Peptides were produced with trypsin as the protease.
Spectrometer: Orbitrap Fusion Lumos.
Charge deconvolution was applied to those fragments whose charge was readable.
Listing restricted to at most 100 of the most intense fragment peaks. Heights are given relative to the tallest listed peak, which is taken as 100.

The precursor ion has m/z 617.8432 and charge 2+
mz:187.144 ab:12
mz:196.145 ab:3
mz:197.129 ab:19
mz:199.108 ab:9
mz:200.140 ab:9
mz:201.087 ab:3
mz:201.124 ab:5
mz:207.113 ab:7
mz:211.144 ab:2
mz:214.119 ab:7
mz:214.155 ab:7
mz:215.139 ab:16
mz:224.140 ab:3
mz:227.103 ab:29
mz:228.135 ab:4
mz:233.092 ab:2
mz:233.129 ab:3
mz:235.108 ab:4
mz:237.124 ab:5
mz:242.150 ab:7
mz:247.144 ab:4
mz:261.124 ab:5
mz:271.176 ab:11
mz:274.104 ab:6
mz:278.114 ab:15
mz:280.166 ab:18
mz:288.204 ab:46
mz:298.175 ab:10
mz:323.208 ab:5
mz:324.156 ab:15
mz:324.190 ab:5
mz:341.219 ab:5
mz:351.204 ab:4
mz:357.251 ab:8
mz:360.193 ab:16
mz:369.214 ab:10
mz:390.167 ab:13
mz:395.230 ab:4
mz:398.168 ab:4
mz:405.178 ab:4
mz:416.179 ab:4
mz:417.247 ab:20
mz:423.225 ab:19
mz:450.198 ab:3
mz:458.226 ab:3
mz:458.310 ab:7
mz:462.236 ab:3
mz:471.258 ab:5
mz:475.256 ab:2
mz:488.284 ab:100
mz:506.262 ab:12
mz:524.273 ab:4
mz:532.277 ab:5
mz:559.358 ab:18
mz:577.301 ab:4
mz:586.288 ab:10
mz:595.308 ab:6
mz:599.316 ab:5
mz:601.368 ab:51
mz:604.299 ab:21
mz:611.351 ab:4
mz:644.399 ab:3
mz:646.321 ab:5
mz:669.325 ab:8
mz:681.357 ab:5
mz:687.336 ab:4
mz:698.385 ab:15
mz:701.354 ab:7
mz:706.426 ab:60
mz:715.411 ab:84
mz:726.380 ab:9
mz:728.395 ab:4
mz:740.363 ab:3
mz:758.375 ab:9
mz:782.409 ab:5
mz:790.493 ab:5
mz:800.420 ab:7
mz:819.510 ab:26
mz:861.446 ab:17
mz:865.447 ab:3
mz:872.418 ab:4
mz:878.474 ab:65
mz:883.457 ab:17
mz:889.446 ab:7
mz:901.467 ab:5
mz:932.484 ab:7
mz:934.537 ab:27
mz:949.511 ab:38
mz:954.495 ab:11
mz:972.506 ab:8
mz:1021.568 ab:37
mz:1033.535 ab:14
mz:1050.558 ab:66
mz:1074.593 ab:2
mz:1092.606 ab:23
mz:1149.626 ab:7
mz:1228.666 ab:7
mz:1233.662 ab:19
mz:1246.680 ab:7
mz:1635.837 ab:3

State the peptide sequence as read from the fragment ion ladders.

For the precursor at m/z 617.8432 in charge state 2+, the neutral mass is 1233.672 Da.

y series, reading in from the C-terminus, initial value water plus a proton (19.018):
y2 288.204: +269.186 = a gap, perhaps L/I + R
y4 458.310: +170.106 = a gap, perhaps A + V, or G + L/I
y5 559.358: +101.048 = T
y6 706.426: +147.068 = F
y7 819.510: +113.084 = L/I
y8 934.537: +115.027 = D
y9 1021.568: +87.031 = S
y10 1092.606: +71.038 = A
MH+ - last y ion: 142.07 = perhaps A + A

Reading the b ions from the N-terminus, with a proton (1.007) as the start:
b 214.119: +213.112 = a gap, perhaps G + R, or N + V
b 416.179: +202.060 = a gap, perhaps A + M, or C + V, or D + S

That gives <142.07>ASDLFT<170.106><269.186>; these steps do not settle the rest. Leu and Ile weigh the same, so both are written L.

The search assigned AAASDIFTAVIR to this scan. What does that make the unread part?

Gap 142.07 -> AA (142.074)
Gap 170.106 -> AV (170.106)
Gap 269.186 -> IR (269.185)
The peptide's calculated mass is 1233.672 Da.

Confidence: high
Identified fragments: 288.204 [y2], 458.310 [y4], 559.358 [y5], 706.426 [y6], 819.510 [y7], 934.537 [y8], 1021.568 [y9], 1092.606 [y10], 214.119 [b3], 416.179 [b5], 271.176 [y2-NH3], 1074.593 [y10-H2O], 398.168 [b5-H2O], 274.104 [int(ASD)]